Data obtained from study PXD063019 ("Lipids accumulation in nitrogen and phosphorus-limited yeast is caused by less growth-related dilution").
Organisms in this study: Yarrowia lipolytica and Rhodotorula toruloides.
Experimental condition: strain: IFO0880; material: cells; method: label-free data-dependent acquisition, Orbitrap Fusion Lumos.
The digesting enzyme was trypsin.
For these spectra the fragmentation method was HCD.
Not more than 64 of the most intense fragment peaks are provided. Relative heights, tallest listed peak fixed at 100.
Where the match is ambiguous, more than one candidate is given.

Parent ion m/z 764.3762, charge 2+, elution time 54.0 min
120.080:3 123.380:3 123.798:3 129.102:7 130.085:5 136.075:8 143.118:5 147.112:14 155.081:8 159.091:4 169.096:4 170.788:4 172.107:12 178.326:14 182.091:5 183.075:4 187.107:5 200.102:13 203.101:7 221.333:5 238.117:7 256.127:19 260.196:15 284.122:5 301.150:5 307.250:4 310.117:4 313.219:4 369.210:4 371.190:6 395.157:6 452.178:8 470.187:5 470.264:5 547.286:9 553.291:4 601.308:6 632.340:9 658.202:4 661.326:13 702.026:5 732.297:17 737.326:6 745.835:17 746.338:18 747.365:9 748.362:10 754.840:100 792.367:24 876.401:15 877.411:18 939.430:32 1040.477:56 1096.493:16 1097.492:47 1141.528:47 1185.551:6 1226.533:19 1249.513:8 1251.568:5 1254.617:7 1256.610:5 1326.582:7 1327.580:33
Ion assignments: 147.112 is y1 +K | 547.286 is y6 | 661.326 is y7 +N | 792.367 is y8 +M | 939.430 is y9 +F | 1040.477 is y10 +T | 1141.528 is y11 +T | 1254.617 is y12 +L | 187.107 is b2 +VS | 129.102 is y1-H2O | 130.085 is y1-NH3 | 169.096 is b2-H2O | 256.127 is b3-H2O | 369.210 is b4-H2O | 470.264 is b5-H2O | 120.080 is imm. F
Candidates, best first:
- VSSLTTFMNSGGQAK | confident, 99%
Modified residues: none | Formula: C64H106N18O23S | Precursor mass error: -1.3 ppm | Observed mass: 1526.738 Da | Order taken from the database: V1-S2, S10-A14